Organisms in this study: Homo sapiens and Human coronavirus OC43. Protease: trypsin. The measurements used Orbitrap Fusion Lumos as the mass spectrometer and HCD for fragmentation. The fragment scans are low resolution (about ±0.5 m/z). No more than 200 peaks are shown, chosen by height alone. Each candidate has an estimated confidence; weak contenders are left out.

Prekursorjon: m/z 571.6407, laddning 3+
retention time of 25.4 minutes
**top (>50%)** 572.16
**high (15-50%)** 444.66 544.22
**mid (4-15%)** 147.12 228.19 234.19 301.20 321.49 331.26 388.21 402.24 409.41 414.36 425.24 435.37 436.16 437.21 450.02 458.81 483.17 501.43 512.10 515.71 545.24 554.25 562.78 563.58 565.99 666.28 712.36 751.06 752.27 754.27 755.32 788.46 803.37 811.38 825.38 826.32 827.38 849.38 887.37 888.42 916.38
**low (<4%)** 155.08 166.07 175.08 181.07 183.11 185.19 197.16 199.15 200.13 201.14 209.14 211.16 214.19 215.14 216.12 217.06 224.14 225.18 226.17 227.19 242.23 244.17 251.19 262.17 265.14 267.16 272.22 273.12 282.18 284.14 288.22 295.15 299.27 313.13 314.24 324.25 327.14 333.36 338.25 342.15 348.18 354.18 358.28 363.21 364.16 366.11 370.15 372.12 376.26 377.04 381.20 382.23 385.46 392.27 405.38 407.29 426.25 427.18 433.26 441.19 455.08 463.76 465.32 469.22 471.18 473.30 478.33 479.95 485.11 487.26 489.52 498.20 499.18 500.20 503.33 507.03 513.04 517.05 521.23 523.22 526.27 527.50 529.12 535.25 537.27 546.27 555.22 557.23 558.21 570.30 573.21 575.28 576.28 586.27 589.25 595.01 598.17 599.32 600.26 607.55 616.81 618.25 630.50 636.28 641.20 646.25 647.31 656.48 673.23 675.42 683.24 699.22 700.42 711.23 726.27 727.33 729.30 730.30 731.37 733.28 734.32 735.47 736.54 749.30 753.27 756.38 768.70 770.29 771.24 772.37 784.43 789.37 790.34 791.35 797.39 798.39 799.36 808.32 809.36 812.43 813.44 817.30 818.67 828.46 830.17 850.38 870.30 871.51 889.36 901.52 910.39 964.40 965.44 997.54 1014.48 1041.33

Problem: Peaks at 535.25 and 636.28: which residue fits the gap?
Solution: The gap amounts to 101.03; the matching residue is threonine (T) at residue mass 101.05.

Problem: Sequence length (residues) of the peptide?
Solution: Its length is 15 residues.

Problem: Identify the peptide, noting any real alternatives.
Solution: HANIVTLHDIVHTDK
How sure: 99%

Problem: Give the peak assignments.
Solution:
147.12	y1
262.17	y2
363.21	y3
500.20	y4
599.32	y5
712.36	y6
827.38	y7
414.36	y7^2
964.40	y8
788.46	y14^2
209.14	b2
535.25	b5
636.28	b6
501.43	b9^2
607.55	b11^2
483.17	y4-NH3 or y8^2
565.99	prec-H2O^3
828.46	y7 M+1

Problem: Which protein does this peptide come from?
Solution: Cyclin-dependent kinase 17 (CDK17, Q00537, Homo sapiens), residues 247 to 261.

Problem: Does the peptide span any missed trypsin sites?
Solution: None present.

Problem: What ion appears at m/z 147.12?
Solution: The peak at m/z 147.12 is assigned to y1, which represents the last residue (K), charge 1+.